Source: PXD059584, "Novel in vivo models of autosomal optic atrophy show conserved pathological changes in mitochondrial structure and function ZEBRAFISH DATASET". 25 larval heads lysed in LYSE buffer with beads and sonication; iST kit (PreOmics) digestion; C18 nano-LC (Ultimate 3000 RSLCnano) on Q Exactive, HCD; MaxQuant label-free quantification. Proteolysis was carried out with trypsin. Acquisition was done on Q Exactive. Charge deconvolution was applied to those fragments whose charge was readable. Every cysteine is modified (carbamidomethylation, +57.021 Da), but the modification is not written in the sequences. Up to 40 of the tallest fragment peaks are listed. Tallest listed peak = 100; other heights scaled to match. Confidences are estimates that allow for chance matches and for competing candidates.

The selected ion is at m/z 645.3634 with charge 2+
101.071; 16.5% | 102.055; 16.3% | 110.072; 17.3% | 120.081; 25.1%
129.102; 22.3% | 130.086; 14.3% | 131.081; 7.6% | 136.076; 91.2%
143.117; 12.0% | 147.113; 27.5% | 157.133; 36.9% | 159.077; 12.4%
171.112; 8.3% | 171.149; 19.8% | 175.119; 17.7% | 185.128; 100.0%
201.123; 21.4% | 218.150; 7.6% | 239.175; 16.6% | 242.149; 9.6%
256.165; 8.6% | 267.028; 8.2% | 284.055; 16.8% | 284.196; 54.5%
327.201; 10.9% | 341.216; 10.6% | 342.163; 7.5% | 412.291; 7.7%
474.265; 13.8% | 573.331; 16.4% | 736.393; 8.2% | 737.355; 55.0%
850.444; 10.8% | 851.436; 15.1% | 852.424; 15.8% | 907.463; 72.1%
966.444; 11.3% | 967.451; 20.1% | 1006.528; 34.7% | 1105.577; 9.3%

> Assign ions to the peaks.
147.113 y1 | 737.355 y7 | 850.444 y8 | 907.463 y9 | 1006.528 y10 | 185.128 b2 | 284.196 b3 | 129.102 y1-18 | 130.086 y1-17 | 157.133 a2 | 143.117 int(AV-28) | 171.112 int(AV) | 242.149 int(IGA) | 256.165 int(VVG) | 327.201 int(AVVG) | 136.076 immonium Y

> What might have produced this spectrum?
IAVVGIGANNAYK
Match probability: 0.98

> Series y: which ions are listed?
y1, y7, y8, y9 and y10.